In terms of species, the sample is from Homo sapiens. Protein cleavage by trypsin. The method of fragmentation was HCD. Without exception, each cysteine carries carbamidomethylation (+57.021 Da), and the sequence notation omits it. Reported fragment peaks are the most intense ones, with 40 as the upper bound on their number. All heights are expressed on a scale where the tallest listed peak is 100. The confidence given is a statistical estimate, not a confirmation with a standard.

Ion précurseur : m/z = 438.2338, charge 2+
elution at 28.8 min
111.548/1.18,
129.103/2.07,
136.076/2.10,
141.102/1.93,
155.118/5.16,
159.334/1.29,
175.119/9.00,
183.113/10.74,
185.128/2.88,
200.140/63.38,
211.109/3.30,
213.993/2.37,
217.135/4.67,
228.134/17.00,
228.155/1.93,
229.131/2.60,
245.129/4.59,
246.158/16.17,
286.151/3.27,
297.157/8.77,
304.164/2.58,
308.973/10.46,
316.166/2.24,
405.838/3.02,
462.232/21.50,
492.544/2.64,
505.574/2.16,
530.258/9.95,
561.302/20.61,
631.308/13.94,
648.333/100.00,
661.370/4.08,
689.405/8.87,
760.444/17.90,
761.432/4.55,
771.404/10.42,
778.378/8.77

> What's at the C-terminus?
R, arginine.

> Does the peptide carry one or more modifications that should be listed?
None to report.

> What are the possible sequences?
NLSVSEAR (prob. 99%)

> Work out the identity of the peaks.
[(175.119, "y1"), (200.140, "a2"), (211.109, "b2-NH3"), (228.134, "b2"), (229.131, "y2-NH3"), (246.158, "y2"), (297.157, "b3-H2O"), (462.232, "y4"), (561.302, "y5"), (631.308, "y6-NH3"), (648.333, "y6")]